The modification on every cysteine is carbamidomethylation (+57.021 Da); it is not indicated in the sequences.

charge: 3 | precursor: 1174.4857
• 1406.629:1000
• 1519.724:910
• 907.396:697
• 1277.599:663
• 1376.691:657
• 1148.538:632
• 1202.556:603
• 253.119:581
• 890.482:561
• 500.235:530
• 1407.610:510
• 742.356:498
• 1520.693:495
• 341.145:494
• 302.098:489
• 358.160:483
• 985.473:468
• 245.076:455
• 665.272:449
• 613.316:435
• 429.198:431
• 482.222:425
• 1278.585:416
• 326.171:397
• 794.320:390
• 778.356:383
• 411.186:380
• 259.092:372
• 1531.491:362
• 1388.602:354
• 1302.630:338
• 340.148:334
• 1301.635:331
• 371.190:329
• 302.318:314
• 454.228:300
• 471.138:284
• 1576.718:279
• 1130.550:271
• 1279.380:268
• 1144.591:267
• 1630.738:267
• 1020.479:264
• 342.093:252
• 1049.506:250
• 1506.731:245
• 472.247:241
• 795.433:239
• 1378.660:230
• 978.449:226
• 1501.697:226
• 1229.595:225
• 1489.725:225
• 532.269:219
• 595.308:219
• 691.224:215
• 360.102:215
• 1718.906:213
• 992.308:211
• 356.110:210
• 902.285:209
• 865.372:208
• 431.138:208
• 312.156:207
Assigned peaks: 253.119 (y2 +AY), 1531.491 (y14), 245.076 (b2 +ED), 358.160 (b3 +L), 429.198 (b4 +A), 500.235 (b5 +A), 613.316 (b6 +L), 742.356 (b7 +E), 985.473 (b9 +KD), 1148.538 (b10 +Y), 1277.599 (b11 +E), 1406.629 (b12 +E), 1519.724 (b13 +I), 1576.718 (b14 +G), 340.148 (b3-H2O), 411.186 (b4-H2O), 482.222 (b5-H2O), 595.308 (b6-H2O), 1130.550 (b10-H2O), 1388.602 (b12-H2O), 1501.697 (b13-H2O), 1630.738 (b15-NH3), 259.092 (internal-EE), 302.098 (internal-DGE), 342.093 (internal-EDD-H2O), 360.102 (internal-EDD), 371.190 (internal-DLAA), 431.138 (internal-EGED)
Sequence: EDLAALEKDYEEIGAETLGDGEGEDMEEDDAY, probability 0.90
Share of listed intensity explained: 50%; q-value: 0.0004; Source protein: Tubulin alpha chain (QR46_0176, A0A132P0L0); Protein's organism: Giardia duodenalis; Order taken from the database: E1-D2, K8-D9, A15-L18, G19-D30, A31-Y32

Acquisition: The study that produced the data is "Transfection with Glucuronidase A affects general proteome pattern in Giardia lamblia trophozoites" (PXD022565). The sample was taken from Giardia duodenalis assemblage B. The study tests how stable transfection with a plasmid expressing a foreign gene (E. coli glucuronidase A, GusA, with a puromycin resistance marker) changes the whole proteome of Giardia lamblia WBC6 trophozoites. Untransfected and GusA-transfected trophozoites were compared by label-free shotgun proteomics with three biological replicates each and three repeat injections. Conditions of this sample: strain: WBC6; material: trophozoites; genotype: wild type (untransfected); medium: modified TYI-S-33. Enzyme used for proteolysis: trypsin. Fragmentation was carried out by HCD, with Q Exactive HF as the instrument.